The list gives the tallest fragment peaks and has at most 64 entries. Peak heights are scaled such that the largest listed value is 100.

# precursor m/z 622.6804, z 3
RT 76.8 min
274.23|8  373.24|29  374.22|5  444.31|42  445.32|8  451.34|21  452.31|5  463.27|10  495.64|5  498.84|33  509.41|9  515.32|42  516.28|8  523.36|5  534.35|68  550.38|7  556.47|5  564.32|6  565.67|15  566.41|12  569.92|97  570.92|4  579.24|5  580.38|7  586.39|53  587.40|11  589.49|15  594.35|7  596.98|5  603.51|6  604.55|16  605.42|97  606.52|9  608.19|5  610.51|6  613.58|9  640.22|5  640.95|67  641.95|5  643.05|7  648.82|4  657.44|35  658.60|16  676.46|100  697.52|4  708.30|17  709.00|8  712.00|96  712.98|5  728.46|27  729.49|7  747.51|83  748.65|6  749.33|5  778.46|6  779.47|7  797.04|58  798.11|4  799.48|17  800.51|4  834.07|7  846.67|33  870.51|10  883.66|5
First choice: (+304.21)-TAYGPMAAAAAAAAVVR, probability 99%
Theoretical neutral mass: 1865.0154 Da | From protein: RNA-binding protein Musashi homolog 1 (MSI1, O43347) | Taxon: Homo sapiens | Peptide ends: one end was not made by the enzyme | Order not shown by the fragments: T1-G4, P5-A7
Ions assigned:
274.23|8(y_2)  373.24|29(y_3)  374.22|5(y_3 isotope)  444.31|42(y_4)  445.32|8(y_4 isotope)  451.34|21(?)  452.31|5(?)  463.27|10(?)  495.64|5(?)  498.84|33(?)  509.41|9(?)  515.32|42(y_5)  516.28|8(y_5 isotope)  523.36|5(?)  534.35|68(b_8++)  550.38|7(?)  556.47|5(?)  564.32|6(?)  565.67|15(?)  566.41|12(?)  569.92|97(b_9++)  570.92|4(?)  579.24|5(?)  580.38|7(?)  586.39|53(y_6)  587.40|11(y_6 isotope)  589.49|15(?)  594.35|7(?)  596.98|5(?)  603.51|6(?)  604.55|16(?)  605.42|97(b_10++)  606.52|9(?)  608.19|5(?)  610.51|6(?)  613.58|9(?)  640.22|5(?)  640.95|67(b_11++)  641.95|5(?)  643.05|7(?)  648.82|4(?)  657.44|35(y_7)  658.60|16(y_7 isotope)  676.46|100(b_12++)  697.52|4(b_4)  708.30|17(?)  709.00|8(?)  712.00|96(b_13++)  712.98|5(?)  728.46|27(y_8)  729.49|7(y_8 isotope)  747.51|83(b_14++)  748.65|6(?)  749.33|5(?)  778.46|6(?)  779.47|7(?)  797.04|58(b_15++)  798.11|4(?)  799.48|17(y_9)  800.51|4(y_9 isotope)  834.07|7(?)  846.67|33(b_16++)  870.51|10(y_10)  883.66|5(?)

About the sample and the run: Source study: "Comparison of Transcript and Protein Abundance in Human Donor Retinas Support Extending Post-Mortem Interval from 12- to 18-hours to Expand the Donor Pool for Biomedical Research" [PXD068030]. Organism of origin: Homo sapiens. Experimental condition: material: retina (macular punch inferior to fovea); mixed in multiplex: post-mortem interval 12 h and 18 h, 7 donors; fraction: high pH fraction 30% acetonitrile. The peptides result from digestion with trypsin. Precursors were fragmented using CID; instrument: Orbitrap Eclipse. Fragment masses are of low resolution, good to about 0.5 m/z.